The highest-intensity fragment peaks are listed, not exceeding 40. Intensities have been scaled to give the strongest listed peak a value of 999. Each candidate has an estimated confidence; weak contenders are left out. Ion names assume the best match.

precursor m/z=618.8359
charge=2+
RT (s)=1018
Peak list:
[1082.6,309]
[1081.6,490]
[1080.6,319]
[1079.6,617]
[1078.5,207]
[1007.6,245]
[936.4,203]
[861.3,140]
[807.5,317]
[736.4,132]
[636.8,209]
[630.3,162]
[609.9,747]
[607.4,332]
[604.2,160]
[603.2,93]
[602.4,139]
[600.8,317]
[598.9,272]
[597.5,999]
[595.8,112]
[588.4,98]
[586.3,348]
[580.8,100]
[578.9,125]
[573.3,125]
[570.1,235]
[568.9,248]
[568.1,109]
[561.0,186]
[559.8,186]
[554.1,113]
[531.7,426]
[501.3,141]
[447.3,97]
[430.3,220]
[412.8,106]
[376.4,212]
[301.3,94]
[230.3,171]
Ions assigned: y1 (376.4); y2 (447.3); y3 (607.4); y4 (736.4); y5 (807.5); y6 (936.4); b1 (301.3); b2 (430.3); b3 (501.3); b4 (630.3); b6 (861.3); a4 (602.4); precursor-18^2 (609.9)
Leading candidate: [TMT6plex]-AEAEC[Carbamidomethyl]AK[TMT6plex]
Posterior probability: 99%
Close rivals: nothing close
Protein match: Rac GTPase-activating protein 1 (Racgap1, Q9WVM1) | Protein positions: 90-96 | Protein's organism: Mus musculus

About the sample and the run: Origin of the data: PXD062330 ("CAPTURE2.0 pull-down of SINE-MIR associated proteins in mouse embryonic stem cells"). Sample species: Mus musculus. The study asks which proteins associate with MIR (a SINE transposable element family) in mouse embryonic stem cells. Cell lines expressing biotinylated dCas9 with MIR-targeting sgRNAs were used for CAPTURE2.0 biotin pull-down, and the captured proteins were quantified by TMT-labelled mass spectrometry, with the conditions multiplexed in one run. Recorded for this sample: strain: embryonic stem cells; material: cells; extract: CAPTURE2.0 biotin pull-down (biotinylated dCas9 with MIR-targeting sgRNAs). Digestion protease: trypsin. The spectra come from Orbitrap Eclipse, and fragmentation was by CID. Fragments were measured at unit resolution, so match them within 0.5 m/z.